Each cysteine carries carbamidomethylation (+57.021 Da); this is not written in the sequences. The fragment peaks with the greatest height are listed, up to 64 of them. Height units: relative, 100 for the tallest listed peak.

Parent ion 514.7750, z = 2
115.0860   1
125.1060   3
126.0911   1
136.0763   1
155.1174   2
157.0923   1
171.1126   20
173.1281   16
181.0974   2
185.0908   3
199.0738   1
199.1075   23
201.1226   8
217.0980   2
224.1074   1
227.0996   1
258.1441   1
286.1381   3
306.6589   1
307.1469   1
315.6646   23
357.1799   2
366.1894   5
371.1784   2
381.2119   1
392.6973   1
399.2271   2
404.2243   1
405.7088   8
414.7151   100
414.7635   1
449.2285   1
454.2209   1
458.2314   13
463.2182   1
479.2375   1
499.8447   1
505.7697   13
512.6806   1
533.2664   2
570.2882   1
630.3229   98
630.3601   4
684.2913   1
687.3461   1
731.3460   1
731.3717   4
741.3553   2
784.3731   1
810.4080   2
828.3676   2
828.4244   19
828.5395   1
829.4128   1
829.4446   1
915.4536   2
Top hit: LSPTPEQTR (99%)
Precursor mass error: +5.5 ppm
Explained intensity: 89%
Backbone bonds with an ion: 6 of 8
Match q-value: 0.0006
Measured neutral mass: 1027.535 Da
Matched peaks: 414.7151 -> y7(2+), 630.3229 -> y5, 199.1075 -> int PT, 315.6646 -> y5(2+), 171.1126 -> int PT-28, 828.4244 -> y7, 173.1281 -> a2, 505.7697 -> parent-18(2+), 458.2314 -> y8(2+), 201.1226 -> b2, 405.7088 -> y7-18(2+), 366.1894 -> y6(2+), 731.3717 -> y6, 185.0908 -> int SP, 286.1381 -> int SPT, 533.2664 -> y4, 357.1799 -> y6-18(2+), 399.2271 -> b4, 181.0974 -> int PT-18, 810.4080 -> y7-18, 915.4536 -> y8, 381.2119 -> b4-18, 449.2285 -> y8-18(2+), 306.6589 -> y5-18(2+), 307.1469 -> y5-17(2+), 404.2243 -> y3

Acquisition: Peptides were produced with trypsin as the protease. Peptides were fragmented with HCD.